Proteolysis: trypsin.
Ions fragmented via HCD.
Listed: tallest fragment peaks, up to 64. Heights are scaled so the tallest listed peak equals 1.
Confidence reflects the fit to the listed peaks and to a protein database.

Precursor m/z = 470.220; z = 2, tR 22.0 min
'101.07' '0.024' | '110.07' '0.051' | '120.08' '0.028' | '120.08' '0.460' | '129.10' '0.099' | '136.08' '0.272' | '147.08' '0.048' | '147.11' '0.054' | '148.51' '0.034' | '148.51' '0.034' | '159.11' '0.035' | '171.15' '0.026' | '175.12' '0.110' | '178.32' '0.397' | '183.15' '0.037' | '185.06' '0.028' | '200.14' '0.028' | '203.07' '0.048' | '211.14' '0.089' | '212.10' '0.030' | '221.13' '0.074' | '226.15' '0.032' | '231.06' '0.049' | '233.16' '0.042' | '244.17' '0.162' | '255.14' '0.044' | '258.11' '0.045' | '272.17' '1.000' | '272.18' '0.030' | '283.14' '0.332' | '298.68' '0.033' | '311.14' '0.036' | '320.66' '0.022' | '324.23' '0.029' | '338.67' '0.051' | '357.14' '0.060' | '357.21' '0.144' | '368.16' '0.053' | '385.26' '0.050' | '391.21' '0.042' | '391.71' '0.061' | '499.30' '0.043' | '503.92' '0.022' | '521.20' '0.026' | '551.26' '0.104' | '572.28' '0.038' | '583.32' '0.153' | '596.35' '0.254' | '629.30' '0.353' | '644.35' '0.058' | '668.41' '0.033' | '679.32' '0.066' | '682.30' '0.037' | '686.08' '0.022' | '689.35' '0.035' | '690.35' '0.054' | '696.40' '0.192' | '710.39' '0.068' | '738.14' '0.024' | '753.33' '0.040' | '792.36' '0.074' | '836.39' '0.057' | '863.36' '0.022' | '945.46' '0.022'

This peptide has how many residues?
The peptide is 8 residues long.

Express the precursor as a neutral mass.
The expression (m/z − 1.00728) × 2 evaluates to 938.425 Da.

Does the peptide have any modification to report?
No, there is none to report.

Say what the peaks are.
immonium F at 120.08, immonium Y at 136.08, y1 at 175.12, y2-NH3 at 255.14, y2 at 272.17, a2 at 283.14, b2 at 311.14, b3 at 368.16, y5 at 572.28, y6 at 629.30, y7 at 792.36

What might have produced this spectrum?
FYGANDPR
Match probability: 0.95
Could also be: none close